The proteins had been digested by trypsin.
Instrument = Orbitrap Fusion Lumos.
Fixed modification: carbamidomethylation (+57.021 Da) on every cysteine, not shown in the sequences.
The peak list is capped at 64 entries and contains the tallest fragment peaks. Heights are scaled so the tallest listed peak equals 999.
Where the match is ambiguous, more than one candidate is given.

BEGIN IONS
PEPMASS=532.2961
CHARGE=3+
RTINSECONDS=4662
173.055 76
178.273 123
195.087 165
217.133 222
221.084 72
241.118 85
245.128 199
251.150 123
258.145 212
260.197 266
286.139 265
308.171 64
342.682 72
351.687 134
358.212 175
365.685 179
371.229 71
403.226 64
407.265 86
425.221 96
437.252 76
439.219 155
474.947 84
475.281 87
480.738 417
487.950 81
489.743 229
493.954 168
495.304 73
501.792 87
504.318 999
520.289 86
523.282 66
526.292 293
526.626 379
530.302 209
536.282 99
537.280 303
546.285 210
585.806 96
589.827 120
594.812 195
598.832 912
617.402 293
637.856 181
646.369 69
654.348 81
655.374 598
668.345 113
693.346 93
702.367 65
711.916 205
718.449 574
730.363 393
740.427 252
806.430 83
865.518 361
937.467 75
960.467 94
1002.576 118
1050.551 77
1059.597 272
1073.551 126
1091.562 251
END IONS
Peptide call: N[Deamidated]GLLHGHFTLPFLK
Estimated confidence: very strong
Modifications: deamidation on N1 | Elemental formula: C77H115N19O18 | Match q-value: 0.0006
Explained peaks:
  504.318 y4
  598.832 y10^2
  655.374 y11^2
  718.449 y6
  480.738 b9-H2O^2
  730.363 b7
  526.626 parent-NH3^3
  865.518 y7
  537.280 b10-H2O^2
  526.292 parent-H2O^3
  617.402 y5
  1059.597 y9
  260.197 y2
  286.139 b3
  740.427 y13^2
  1091.562 b10
  489.743 b9^2
  217.133 internal PF-CO
  258.145 a3
  546.285 b10^2
  530.302 y9^2
  711.916 y12^2
  245.128 internal PF
  594.812 b11^2
  365.685 b7^2
  358.212 internal LPF
  493.954 y13^3
  195.087 internal HG
  439.219 b8^2
  1073.551 b10-H2O
  251.150 internal LH
  589.827 y10-H2O^2
  1002.576 y8
  668.345 b12^2
  536.282 b5
  585.806 b11-H2O^2
  960.467 b9-H2O
  501.792 y8^2
  475.281 y12^3 13C
  407.265 y3
  474.947 y12^3
  173.055 b2
  437.252 y11^3
  646.369 y11-H2O^2
  702.367 a7
  308.171 internal LHG